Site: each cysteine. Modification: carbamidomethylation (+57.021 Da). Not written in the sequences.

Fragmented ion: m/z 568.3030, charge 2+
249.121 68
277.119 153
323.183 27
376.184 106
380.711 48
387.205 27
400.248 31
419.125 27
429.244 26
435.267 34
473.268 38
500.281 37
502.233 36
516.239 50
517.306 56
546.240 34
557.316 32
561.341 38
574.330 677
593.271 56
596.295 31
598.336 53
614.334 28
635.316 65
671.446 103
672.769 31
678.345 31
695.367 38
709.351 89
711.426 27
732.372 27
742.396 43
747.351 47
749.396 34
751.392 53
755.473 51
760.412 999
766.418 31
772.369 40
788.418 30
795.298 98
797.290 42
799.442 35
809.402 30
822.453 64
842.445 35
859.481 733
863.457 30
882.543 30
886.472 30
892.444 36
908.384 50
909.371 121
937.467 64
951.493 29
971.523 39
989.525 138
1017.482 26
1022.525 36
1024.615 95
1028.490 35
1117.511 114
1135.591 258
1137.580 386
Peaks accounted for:
ion	m/z
y4+	517.31
y5+ +G	574.33
y6+ +W	760.41
y6++	380.71
y7+ +V	859.48
b2+ +FE	277.12
b3+ +V	376.18
b6+ +WGL	732.37
y3-NH3+	387.21
y4-NH3+	500.28
y6-H2O+	742.40
y7-NH3+	842.45
a2+	249.12
precursor+	1135.59
Shortlist:
- FEVWGLQTR [0.99]
PTMs: none
Elemental formula: C53H78N14O14
Mass error: +8.1 ppm
Matched intensity: 54%
Bonds covered: 5 of 8
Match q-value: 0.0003
Protein match: Cytoplasmic phosphatidylinositol transfer protein 1 (Pitpnc1, Q8K4R4)
Position in protein: 191-199
Protein's organism: Mus musculus

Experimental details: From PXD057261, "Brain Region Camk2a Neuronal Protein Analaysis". Origin (species): Mus musculus. Recorded for this sample: extract: BONCAT-labelled protein enrichment (DBCO beads). Peptides were produced with trypsin as the protease. Acquisition was done on timsTOF Pro.